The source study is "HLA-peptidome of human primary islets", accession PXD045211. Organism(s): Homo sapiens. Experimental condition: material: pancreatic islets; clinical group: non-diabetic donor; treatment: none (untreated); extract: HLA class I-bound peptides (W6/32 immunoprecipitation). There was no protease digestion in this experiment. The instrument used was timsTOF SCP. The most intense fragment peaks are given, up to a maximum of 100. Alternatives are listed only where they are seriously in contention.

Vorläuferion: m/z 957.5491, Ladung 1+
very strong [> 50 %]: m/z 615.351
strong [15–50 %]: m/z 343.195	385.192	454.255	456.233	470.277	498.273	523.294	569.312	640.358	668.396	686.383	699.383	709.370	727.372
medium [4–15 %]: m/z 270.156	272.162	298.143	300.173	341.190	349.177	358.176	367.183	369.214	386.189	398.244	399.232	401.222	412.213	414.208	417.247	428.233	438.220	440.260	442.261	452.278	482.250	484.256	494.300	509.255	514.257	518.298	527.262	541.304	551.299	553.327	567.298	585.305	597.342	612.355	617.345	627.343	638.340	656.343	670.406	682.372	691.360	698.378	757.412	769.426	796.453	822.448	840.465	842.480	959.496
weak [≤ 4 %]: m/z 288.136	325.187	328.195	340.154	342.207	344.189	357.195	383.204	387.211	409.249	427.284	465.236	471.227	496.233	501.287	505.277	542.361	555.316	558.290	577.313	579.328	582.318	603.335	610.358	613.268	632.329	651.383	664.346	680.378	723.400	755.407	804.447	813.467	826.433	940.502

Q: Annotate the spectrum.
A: 417.247 (y(3)); 518.298 (y(4)); 615.351 (y(5)); 686.383 (y(6)); 757.412 (y(7)); 272.162 (b(3)); 343.195 (b(4)); 440.260 (b(5)); 541.304 (b(6)); 727.372 (b(7)); 840.465 (b(8)); 597.342 (y(5)-18); 668.396 (y(6)-18); 325.187 (b(4)-18); 523.294 (b(6)-18); 709.370 (b(7)-18); 822.448 (b(8)-18); 699.383 (a(7)); 940.502 (p-17); 367.183 (internal-PTW-18); 383.204 (internal-TWL-18); 385.192 (internal-PTW); 401.222 (internal-TWL); 498.273 (internal-PTWL); 386.189 (internal-PTW iso1)

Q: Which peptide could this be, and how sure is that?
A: SLAAPTWLV
Probability correct: 0.99

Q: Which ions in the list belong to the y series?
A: y3, y4, y5, y6 and y7.

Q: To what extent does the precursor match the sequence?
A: The error is +9.1 ppm relative to the theoretical m/z of 957.5404.

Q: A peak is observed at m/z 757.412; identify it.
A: The annotation at m/z 757.412 is y(7), which stands for the last 7 residues (AAPTWLV), charge 1+.